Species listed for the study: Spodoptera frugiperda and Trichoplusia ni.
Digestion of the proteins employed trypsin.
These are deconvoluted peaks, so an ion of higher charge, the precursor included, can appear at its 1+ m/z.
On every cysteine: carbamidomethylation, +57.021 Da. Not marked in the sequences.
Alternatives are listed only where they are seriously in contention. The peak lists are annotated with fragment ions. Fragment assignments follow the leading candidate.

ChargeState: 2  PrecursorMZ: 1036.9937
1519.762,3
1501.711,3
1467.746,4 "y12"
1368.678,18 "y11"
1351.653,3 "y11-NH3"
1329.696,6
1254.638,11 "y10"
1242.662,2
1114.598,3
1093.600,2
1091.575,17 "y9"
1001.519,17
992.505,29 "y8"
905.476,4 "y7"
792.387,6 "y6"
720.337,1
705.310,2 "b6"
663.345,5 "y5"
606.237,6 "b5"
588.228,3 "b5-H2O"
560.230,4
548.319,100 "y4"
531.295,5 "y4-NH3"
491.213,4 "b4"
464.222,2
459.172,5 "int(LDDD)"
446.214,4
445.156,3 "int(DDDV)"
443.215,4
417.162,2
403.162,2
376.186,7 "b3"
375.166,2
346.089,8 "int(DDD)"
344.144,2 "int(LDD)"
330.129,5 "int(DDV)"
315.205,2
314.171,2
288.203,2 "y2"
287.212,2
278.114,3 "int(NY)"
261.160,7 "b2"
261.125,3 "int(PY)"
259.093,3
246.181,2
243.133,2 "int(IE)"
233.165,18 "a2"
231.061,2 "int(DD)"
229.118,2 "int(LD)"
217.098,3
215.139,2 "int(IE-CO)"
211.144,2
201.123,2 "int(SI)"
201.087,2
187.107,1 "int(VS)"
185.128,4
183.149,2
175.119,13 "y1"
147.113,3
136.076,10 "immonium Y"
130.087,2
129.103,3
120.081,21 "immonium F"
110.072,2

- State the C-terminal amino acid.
  Residue: arginine (R).

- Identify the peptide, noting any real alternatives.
  FLDDDVNYVSIEDPYIR - 0.99